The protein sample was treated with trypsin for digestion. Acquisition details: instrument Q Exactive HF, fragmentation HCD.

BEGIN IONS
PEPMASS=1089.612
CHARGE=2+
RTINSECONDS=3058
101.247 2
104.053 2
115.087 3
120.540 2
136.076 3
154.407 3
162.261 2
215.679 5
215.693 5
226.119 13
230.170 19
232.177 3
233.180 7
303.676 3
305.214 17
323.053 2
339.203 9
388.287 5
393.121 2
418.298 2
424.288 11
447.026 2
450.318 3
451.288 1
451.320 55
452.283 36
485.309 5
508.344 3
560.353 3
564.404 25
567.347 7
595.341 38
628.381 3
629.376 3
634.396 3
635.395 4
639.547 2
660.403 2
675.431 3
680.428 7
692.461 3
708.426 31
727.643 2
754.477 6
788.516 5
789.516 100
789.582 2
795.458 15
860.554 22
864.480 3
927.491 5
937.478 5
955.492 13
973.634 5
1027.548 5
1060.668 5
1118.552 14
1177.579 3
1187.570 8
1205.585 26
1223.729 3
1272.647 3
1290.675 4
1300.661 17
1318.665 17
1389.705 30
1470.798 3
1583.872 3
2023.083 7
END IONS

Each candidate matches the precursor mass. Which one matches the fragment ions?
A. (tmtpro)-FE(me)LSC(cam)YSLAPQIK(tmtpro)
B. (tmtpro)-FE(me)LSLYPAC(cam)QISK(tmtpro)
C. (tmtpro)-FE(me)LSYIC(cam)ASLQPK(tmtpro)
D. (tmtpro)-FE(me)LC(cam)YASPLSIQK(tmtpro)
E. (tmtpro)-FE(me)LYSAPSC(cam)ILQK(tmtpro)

A, sequence (tmtpro)-FE(me)LSC(cam)YSLAPQIK(tmtpro). b and y ion matches: 19 for A, 7 for B, 9 for C, 7 for D and 7 for E.

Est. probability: 90%
Identified fragments:
Imm-Y 136.076
int. PQ 226.119
tag ion 305.214
int. PQI 339.203
a1 424.288
y1 451.320
b1 452.283
y2 564.404
a2 567.347
b2 595.341
y3-NH3 675.431
a3 680.428
y3 692.461
b3 708.426
y4 789.516
b4 795.458
y5 860.554
a5 927.491
b5-H2O 937.478
b5 955.492
y6 973.634
y7 1060.668
b6 1118.552
b7-H2O 1187.570
b7 1205.585
y8 1223.729
a8 1290.675
b8-H2O 1300.661
b8 1318.665
b9 1389.705
y10 1470.798
y11 1583.872